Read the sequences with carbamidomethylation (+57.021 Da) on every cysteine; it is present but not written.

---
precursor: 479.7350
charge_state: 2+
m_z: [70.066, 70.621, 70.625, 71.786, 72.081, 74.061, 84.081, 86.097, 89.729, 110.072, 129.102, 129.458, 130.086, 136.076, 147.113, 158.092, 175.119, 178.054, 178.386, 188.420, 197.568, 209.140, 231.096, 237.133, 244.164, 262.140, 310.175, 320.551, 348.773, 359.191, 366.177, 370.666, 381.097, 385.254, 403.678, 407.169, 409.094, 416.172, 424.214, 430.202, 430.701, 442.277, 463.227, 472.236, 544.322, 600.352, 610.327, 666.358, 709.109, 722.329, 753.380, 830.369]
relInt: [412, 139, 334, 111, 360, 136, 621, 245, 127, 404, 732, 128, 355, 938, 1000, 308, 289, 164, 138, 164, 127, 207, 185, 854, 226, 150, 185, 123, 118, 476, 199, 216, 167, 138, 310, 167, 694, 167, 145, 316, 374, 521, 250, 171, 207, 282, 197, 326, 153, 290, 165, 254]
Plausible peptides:
1) VHEAYPDK (99%)
Modifications: none
Theoretical neutral mass: 957.4556 Da
Error: -0.2 ppm
Matched intensity: 47%
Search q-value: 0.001
Protein match: Glucosylceramidase (SAMN05444388_101372, A0A1M5GE51)
Residues: 325-332
Organism: Flavobacterium johnsoniae
Measured neutral mass: 957.455 Da
Explained peaks:
147.113 y1
136.076 Y immonium
237.133 b2
129.102 y1-18
84.081 K-17 immonium
359.191 y3
70.066 P immonium
110.072 H immonium
72.081 V immonium
130.086 y1-17
430.202 y7^2
722.329 y6
209.140 a2
366.177 b3
262.140 y2

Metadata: The material is from Flavobacterium johnsoniae. The sample: strain: CJ1827 (streptomycin-resistant derivative of ATCC 17061); material: cell lysate; medium: Casitone Yeast Extract (CYE); extract: anti-GFP co-immunoprecipitation after DSSO cross-linking. Enzyme: trypsin. Acquisition was done on Q Exactive Plus. Charge deconvolution was applied to those fragments whose charge was readable.